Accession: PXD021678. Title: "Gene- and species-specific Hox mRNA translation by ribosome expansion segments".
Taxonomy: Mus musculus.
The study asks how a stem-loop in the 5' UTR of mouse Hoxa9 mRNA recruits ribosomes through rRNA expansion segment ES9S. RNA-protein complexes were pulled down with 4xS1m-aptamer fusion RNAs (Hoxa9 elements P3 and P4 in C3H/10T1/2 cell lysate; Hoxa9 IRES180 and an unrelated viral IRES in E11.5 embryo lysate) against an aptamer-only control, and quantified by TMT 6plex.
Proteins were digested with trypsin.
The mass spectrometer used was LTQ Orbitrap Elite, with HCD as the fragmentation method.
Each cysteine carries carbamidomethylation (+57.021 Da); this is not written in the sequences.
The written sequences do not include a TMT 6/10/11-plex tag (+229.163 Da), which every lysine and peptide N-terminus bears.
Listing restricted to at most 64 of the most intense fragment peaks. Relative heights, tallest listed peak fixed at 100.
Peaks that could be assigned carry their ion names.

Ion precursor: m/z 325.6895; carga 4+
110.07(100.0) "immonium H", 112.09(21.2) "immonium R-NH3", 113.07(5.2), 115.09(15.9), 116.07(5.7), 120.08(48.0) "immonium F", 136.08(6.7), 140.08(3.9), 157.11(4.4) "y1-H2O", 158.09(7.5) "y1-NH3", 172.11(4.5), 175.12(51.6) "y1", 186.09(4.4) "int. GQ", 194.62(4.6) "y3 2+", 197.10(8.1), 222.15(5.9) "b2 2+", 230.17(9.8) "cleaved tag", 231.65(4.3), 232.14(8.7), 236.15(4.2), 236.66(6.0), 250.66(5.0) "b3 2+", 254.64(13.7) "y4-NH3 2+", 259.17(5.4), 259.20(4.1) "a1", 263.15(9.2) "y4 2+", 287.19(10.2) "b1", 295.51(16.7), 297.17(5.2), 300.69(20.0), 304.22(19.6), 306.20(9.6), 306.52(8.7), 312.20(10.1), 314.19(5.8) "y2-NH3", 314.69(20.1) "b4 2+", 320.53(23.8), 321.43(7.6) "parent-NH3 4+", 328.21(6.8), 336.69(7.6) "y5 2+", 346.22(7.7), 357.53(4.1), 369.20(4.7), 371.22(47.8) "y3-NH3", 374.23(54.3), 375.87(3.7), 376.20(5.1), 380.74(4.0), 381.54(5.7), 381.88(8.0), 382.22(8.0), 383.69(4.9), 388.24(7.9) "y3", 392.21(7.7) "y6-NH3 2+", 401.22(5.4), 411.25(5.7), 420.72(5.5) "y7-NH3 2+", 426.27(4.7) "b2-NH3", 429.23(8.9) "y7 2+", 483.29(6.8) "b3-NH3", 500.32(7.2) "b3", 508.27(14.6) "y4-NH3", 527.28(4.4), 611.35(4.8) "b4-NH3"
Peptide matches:
* GRGQFHGRR [99%]
PTMs: only the fixed ones
Molecular formula: C52[13C]4H91N22[15N]O13
Matched intensity: 58%
Backbone bonds with an ion: 7 of 8
Source protein: Lupus La protein homolog (Ssb, P32067)
Position in protein: 368-376
Measured neutral mass: 1298.729 Da